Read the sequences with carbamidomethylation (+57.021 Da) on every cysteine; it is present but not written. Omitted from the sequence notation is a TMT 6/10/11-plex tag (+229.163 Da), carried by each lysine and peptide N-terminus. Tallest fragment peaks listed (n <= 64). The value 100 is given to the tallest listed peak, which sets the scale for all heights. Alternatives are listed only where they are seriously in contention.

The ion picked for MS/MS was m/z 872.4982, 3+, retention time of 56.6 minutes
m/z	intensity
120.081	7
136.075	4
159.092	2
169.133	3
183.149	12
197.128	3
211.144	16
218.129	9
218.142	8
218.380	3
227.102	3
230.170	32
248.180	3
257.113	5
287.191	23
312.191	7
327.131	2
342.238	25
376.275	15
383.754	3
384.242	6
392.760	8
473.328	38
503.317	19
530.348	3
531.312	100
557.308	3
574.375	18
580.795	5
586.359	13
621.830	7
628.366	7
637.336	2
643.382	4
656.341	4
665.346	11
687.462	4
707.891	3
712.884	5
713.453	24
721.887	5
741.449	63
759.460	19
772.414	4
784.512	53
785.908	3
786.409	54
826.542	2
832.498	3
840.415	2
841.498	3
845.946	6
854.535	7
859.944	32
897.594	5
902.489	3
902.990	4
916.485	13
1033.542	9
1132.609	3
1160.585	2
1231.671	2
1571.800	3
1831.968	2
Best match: ERQDELIESLEFLPITPK (99%)
Modified residues: only the fixed ones; Elemental formula: C113[13C]8H197N25[15N]2O36; Calculated monoisotopic mass: 2614.4624 Da; Mass error: +4.0 ppm; Protein: IclR family transcriptional regulator (E8L03_00910, A0ABX6NAF1); Taxon: Oceanidesulfovibrio marinus; Stretches of unproven order: E1-I7
Peak assignments:
120.081	7	imm. F
136.075	4	unknown
159.092	2	unknown
169.133	3	unknown
183.149	12	unknown
197.128	3	unknown
211.144	16	unknown
218.129	9	unknown
218.142	8	unknown
218.380	3	unknown
227.102	3	unknown
230.170	32	tag ion
248.180	3	unknown
257.113	5	unknown
287.191	23	unknown
312.191	7	PIT internal
327.131	2	unknown
342.238	25	unknown
376.275	15	y1
383.754	3	y5-H2O^2
384.242	6	y5-NH3^2
392.760	8	y5^2
473.328	38	y2
503.317	19	unknown
530.348	3	unknown
531.312	100	unknown
557.308	3	b7^2
574.375	18	y3
580.795	5	unknown
586.359	13	unknown
621.830	7	b8^2
628.366	7	unknown
637.336	2	unknown
643.382	4	unknown
656.341	4	b9-H2O^2
665.346	11	b9^2
687.462	4	y4
707.891	3	unknown
712.884	5	b10-H2O^2
713.453	24	unknown
721.887	5	b10^2
741.449	63	unknown
759.460	19	unknown
772.414	4	unknown
784.512	53	y5
785.908	3	unknown
786.409	54	b11^2
826.542	2	unknown
832.498	3	unknown
840.415	2	unknown
841.498	3	unknown
845.946	6	unknown
854.535	7	unknown
859.944	32	b12^2
897.594	5	y6
902.489	3	unknown
902.990	4	unknown
916.485	13	b13^2
1033.542	9	unknown
1132.609	3	unknown
1160.585	2	unknown
1231.671	2	unknown
1571.800	3	b11
1831.968	2	b13

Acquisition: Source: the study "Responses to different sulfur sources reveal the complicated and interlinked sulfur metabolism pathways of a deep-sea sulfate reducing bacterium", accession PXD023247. Source species: Oceanidesulfovibrio marinus. Sample conditions: run type: fraction series; strain: CS1; material: cells. The sample was digested using trypsin. For these measurements the instrument was Q Exactive Plus and fragmentation was done by HCD.